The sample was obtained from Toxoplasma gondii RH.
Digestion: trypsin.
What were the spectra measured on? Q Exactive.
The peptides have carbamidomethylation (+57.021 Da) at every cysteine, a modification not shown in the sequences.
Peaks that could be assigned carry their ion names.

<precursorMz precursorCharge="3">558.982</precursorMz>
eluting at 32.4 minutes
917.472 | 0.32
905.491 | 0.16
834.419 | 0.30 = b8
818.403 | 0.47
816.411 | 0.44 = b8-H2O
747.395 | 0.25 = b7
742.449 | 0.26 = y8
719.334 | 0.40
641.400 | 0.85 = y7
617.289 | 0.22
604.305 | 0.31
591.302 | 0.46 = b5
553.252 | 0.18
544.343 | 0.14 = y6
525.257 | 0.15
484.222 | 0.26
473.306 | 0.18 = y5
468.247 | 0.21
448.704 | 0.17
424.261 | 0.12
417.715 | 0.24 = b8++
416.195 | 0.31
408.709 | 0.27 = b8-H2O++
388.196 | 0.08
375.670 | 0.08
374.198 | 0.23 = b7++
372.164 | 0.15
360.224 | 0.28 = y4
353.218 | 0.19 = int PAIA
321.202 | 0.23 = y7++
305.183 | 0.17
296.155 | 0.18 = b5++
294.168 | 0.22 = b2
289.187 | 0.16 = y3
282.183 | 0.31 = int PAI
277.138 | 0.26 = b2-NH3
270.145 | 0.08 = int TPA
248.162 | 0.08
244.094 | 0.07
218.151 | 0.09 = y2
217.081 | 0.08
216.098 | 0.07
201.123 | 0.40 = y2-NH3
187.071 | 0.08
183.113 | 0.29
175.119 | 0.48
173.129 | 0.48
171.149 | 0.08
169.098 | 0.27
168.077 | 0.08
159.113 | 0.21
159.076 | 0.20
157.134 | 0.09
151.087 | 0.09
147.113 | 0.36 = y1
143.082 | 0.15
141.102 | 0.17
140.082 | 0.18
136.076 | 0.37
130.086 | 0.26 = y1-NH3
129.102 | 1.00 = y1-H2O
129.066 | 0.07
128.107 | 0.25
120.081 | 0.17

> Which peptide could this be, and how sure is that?
1) HRPAEVGSVTPAIAAAK: very high

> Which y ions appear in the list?
y1, y2, y3, y4, y5, y6, y7 and y8.

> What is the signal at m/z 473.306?
The signal at m/z 473.306 is annotated y5: the last 5 residues (IAAAK), charge 1+.

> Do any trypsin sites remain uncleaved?
There are none.

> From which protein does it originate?
Uncharacterized protein (BN1205_083710, B9QE54), residues 38 to 54.